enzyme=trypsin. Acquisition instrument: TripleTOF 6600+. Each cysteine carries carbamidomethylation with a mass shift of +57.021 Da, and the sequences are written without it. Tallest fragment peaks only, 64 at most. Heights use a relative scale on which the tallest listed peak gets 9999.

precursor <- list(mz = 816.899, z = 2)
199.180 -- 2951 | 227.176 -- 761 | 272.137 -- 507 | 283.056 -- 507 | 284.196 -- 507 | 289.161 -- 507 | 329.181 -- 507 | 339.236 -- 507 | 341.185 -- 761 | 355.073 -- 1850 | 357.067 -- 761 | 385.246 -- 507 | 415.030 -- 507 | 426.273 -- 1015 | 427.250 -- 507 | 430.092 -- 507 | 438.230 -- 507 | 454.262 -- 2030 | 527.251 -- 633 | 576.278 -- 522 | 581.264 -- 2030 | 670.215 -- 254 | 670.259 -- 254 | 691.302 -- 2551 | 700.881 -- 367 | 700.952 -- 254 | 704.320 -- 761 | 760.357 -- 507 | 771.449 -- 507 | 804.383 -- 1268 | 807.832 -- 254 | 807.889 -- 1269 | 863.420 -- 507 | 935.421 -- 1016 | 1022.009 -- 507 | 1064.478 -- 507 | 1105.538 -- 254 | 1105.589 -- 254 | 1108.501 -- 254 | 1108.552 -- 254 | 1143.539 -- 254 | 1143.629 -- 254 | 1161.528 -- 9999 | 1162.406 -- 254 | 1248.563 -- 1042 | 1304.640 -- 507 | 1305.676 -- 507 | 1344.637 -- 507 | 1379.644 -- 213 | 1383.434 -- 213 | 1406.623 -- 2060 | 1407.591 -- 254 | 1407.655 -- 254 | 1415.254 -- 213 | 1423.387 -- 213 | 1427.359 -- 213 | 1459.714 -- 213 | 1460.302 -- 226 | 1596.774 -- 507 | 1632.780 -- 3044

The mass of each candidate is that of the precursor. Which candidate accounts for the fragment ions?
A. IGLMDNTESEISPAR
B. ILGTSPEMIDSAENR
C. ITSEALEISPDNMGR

(B)
Matching b and y ions: 2 for A, 15 for B and 1 for C.

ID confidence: 99%
Peak identities: 199.180: a2; 227.176: b2; 272.137: y2-NH3; 284.196: b3; 289.161: y2; 385.246: b4; 454.262: b5-H2O; 576.278: y5; 581.264: y10^2; 691.302: y6; 760.357: y14^2; 804.383: y7; 807.889: precursor-H2O^2; 935.421: y8; 1064.478: y9; 1161.528: y10; 1248.563: y11; 1344.637: b13; 1406.623: y13